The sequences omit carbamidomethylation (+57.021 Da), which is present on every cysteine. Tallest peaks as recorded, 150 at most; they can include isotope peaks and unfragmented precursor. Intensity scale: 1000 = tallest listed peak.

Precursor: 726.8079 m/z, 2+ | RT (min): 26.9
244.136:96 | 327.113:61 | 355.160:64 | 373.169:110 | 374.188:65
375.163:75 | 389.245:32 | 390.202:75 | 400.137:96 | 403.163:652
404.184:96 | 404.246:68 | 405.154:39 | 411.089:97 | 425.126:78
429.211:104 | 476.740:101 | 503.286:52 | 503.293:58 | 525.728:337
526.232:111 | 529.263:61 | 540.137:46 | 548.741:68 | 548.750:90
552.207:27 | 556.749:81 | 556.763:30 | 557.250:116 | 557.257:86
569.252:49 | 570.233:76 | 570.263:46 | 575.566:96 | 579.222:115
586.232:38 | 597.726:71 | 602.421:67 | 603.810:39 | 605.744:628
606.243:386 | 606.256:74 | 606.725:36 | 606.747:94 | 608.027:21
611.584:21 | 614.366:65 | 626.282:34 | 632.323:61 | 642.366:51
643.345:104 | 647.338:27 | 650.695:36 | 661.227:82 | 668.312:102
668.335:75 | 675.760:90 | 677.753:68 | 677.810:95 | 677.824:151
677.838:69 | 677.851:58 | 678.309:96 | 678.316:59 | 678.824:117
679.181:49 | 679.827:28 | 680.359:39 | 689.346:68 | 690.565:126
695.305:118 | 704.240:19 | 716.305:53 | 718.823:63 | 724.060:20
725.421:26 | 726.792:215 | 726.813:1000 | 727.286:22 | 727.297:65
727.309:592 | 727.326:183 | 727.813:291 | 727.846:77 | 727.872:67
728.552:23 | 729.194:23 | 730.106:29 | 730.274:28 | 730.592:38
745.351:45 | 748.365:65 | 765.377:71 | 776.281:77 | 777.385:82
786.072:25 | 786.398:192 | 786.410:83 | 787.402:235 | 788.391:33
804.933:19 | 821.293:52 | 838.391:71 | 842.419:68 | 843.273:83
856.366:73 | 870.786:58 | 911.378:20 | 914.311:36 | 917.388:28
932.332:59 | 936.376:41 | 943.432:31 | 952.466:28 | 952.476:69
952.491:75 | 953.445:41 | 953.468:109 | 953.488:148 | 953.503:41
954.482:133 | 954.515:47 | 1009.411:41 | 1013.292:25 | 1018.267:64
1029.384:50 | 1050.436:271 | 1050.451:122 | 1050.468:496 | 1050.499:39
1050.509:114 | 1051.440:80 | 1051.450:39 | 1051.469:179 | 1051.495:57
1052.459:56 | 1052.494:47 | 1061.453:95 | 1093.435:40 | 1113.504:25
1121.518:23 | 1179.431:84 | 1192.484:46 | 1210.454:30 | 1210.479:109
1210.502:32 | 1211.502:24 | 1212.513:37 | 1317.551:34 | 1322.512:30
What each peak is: 373.169 [y3-NH3+], 390.202 [y3+], 403.163 [b3+], 476.740 [y9-H3PO4++], 503.286 [y4+], 525.728 [y9++], 526.232 [y9++ M+1], 556.749 [y10-H3PO4++], 605.744 [y10++], 606.243 [y10++ M+1], 606.747 [y10++ M+2], 632.323 [y5+], 677.824 [prec-H3PO4++], 689.346 [y6+], 786.398 [y7+], 821.293 [b7+], 936.376 [y8-NH3+], 952.476 [y9-H3PO4+], 1050.451 [y9+], 1210.479 [y10+]
Proposed sequence: IECPS(ph)PGELDQK
P(correct): 99%
Mods: phosphorylation on S5; Protein: Treslin (TICRR, Q7Z2Z1); Species: Homo sapiens; Neutral mass: 1451.601 Da; Order taken from the database: I1-E2, P4-S5, D10-K12

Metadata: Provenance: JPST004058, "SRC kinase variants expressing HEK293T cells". Species sampled: Homo sapiens. Conditions of this sample: strain: HEK293T; material: cell lysate; extract: TiO2 phosphopeptide enrichment. Proteins were digested with trypsin.